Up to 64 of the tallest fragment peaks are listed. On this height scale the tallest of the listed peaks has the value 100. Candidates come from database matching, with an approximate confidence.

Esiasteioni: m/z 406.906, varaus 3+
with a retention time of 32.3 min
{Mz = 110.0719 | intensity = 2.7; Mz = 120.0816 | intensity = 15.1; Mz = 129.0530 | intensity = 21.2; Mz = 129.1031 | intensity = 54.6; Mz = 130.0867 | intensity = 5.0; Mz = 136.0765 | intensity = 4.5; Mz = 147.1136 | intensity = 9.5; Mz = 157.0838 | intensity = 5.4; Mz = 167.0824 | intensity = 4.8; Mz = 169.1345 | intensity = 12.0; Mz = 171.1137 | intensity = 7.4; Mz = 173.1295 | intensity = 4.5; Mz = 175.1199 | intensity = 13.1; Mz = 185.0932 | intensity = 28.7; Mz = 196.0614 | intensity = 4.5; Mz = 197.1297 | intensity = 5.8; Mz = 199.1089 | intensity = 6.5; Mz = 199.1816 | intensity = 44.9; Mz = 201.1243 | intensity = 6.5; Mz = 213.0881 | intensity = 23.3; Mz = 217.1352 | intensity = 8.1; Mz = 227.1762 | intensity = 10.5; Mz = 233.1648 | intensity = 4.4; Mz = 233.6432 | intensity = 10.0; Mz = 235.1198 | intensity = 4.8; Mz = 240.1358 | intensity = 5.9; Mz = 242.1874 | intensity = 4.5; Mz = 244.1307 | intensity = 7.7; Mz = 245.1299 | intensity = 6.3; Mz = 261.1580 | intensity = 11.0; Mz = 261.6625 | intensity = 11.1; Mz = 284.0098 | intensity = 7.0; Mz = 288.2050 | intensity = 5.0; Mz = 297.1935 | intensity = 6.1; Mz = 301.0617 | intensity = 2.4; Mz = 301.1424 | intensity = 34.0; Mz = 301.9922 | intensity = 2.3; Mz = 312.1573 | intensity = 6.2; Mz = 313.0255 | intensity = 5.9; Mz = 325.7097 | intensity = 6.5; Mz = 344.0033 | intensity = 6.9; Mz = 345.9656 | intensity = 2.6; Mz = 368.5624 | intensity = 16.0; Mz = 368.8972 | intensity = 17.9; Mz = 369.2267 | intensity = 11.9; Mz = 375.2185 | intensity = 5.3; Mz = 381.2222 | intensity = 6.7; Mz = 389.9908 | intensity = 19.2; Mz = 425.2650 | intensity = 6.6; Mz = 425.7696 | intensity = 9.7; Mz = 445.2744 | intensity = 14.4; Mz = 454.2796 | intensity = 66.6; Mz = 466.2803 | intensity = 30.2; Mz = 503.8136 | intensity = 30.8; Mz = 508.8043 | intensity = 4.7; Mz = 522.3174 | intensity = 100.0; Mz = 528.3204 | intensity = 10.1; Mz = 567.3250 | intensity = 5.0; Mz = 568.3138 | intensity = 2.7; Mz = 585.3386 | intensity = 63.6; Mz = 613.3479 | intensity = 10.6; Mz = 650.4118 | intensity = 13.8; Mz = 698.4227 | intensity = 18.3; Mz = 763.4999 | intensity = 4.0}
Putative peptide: DPVGSLKPHLR
Chance of being right: 99%
Modified residues: none | Chemical formula: C54H91N17O15 | Calculated monoisotopic mass: 1217.6881 Da | Intensity explained: 42% | Bond coverage: 10 of 10 | Protein match: Transcription factor Jun (JUN, P05412) | Protein positions: 44-54 | Neutral mass: 1217.696 Da | Order not shown by the fragments: none
Interpreted peaks: 175.1199 y1 | 288.2050 y2 | 425.2650 y3 | 522.3174 y4 | 261.6625 y4^2+ | 650.4118 y5 | 325.7097 y5^2+ | 763.4999 y6 | 425.7696 y7^2+ | 454.2796 y8^2+ | 503.8136 y9^2+ | 368.5624 y10^3+ | 213.0881 b2 | 312.1573 b3 | 445.2744 y8-H2O^2+ | 185.0932 a2 | 244.1307 internal-VGS | 110.0719 immonium H | 368.8972 y10^3+ M+1

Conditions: Sample source (organism): Homo sapiens. Fragmented using HCD.